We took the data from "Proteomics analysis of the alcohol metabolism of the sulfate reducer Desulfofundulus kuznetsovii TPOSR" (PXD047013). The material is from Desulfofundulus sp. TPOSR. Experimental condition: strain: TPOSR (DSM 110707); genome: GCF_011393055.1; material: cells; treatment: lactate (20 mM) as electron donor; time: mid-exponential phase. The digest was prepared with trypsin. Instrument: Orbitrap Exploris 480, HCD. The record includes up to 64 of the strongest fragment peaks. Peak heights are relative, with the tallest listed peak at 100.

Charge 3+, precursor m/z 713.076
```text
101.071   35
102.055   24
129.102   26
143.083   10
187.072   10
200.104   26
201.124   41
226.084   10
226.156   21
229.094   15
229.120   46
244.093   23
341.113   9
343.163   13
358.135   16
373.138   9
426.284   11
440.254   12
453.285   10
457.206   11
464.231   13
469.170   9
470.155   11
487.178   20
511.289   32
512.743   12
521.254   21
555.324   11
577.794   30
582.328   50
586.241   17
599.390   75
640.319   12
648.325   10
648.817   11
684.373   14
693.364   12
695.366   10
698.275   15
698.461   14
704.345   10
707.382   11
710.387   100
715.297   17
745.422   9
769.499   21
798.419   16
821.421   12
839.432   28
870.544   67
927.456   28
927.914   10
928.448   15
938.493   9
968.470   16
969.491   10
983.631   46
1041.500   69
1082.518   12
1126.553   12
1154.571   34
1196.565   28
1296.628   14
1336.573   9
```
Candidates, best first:
1) RAVVEENENILTAVPGIGKK (very strong)
Elemental formula: C93H161N27O30
Backbone bonds with an ion: 11 of 19
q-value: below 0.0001
Order not shown by the fragments: R1-V4, P15-K20
Identified fragments: {"immonium E": 102.055, "y1-H2O": 129.102, "internal-NEN": 358.135, "internal-EEN": 373.138, "b4": 426.284, "internal-PGIGK": 453.285, "b8++": 464.231, "internal-ENEN": 487.178, "b9-NH3++": 512.743, "b9++": 521.254, "b5": 555.324, "b10++": 577.794, "y6": 599.390, "b6": 684.373, "y7": 698.461, "y8": 769.499, "b7": 798.419, "y9": 870.544, "b8": 927.456, "y10": 983.631, "b9": 1041.500, "b10": 1154.571}